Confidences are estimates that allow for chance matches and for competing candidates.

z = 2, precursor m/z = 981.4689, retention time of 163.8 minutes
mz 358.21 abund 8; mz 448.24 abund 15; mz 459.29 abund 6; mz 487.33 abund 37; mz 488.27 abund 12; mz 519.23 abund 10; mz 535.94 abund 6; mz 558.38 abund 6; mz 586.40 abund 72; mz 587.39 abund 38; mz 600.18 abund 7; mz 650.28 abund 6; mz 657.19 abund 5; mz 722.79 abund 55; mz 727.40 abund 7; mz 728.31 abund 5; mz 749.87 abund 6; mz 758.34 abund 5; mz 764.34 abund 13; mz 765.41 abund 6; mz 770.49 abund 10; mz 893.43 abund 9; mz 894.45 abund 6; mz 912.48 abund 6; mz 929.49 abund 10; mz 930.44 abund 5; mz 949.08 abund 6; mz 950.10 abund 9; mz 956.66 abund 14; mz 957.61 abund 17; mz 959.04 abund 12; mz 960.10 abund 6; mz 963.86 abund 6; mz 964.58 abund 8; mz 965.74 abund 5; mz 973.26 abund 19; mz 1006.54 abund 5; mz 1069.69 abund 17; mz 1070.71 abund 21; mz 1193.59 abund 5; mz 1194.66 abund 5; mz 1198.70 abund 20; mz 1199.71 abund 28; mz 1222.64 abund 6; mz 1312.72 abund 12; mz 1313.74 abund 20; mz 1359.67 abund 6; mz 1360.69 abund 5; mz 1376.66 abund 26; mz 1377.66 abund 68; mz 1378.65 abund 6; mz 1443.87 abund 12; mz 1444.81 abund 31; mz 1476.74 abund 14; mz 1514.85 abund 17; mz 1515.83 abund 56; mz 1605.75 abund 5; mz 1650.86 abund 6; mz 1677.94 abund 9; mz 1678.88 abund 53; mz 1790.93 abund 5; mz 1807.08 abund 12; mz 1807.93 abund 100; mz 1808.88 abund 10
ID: (tmt)-QEVPSWLENMAYEH 99%
Calculated monoisotopic mass: 1960.9192 Da; Explained intensity: 35%; Backbone bonds with an ion: 12 of 13; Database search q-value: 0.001; Specificity: one end was not made by the enzyme; Order taken from the database: P4-S5
Peak identities:
358.21  b1
448.24  y3
459.29  a2
487.33  b2
488.27  b2+i
519.23  y4
558.38  a3
586.40  b3
650.28  y5
764.34  y6
765.41  y6+i
770.49  b5
893.43  y7
894.45  y7+i
956.66  b6
1006.54  y8
1069.69  b7
1198.70  b8
1312.72  b9
1359.67  y11-17
1360.69  y11-17+i
1376.66  y11
1443.87  b10
1514.85  b11
1677.94  b12
1807.08  b13

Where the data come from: Organism(s): Homo sapiens. The sample: run type: fraction series; strain: Jurkat; material: cells; health: T-cell acute lymphoblastic leukemia cell line; time: 4 hours; tmt channels: vehicle (DMSO) x3, ALV1 1 µM, ALV2 1 µM; fraction: 11. Enzyme used for proteolysis: trypsin. Recorded with CID fragmentation (instrument: Orbitrap Fusion Lumos). Low-resolution MS/MS; allow 0.5 m/z on fragment masses.